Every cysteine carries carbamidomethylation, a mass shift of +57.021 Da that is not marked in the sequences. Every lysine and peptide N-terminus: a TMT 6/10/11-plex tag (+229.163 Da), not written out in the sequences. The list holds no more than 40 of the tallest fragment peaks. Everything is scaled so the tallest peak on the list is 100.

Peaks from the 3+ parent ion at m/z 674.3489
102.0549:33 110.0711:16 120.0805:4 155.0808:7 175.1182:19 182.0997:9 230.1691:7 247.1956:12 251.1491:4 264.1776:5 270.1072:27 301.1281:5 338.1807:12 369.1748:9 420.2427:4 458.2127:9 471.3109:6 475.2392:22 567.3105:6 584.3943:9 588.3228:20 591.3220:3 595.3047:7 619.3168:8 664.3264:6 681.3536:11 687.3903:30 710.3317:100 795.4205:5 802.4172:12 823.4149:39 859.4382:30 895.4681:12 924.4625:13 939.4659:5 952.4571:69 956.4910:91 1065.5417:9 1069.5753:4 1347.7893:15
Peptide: W(diox)FDIELPGDVLHYR
Match probability: 90%
Formula: C92[13C]4H138N21[15N]O26; Monoisotopic mass: 2020.0257 Da; Explained intensity: 88%; Bonds covered: 12 of 13; Protein match: Uncharacterized protein (NEMVEDRAFT_v1g84773, A7RKN4); Species: Nematostella vectensis
Peak labels: [(102.0549, "imm. E"), (110.0711, "imm. H"), (120.0805, "imm. F"), (155.0808, "internal-PG"), (175.1182, "y(1)+"), (230.1691, "whole tag"), (251.1491, "internal-LH"), (270.1072, "internal-PGD"), (301.1281, "internal-HY"), (338.1807, "y(2)+"), (369.1748, "internal-PGDV"), (420.2427, "a(1)+"), (458.2127, "y(3)-NH3+"), (475.2392, "y(3)+"), (567.3105, "a(2)+"), (588.3228, "y(4)+"), (595.3047, "b(2)+"), (619.3168, "internal-PGDVLH"), (687.3903, "y(5)+"), (710.3317, "b(3)+"), (795.4205, "a(4)+"), (802.4172, "y(6)+"), (823.4149, "b(4)+"), (859.4382, "y(7)+"), (924.4625, "a(5)+"), (939.4659, "y(8)-NH3+"), (952.4571, "b(5)+"), (956.4910, "y(8)+"), (1065.5417, "b(6)+"), (1069.5753, "y(9)+")]

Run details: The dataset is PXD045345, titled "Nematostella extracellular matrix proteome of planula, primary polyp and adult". Species of origin: Nematostella vectensis. Experimental condition: material: decellularized mesoglea (extracellular matrix). Protein cleavage by trypsin. Data were collected on Q Exactive.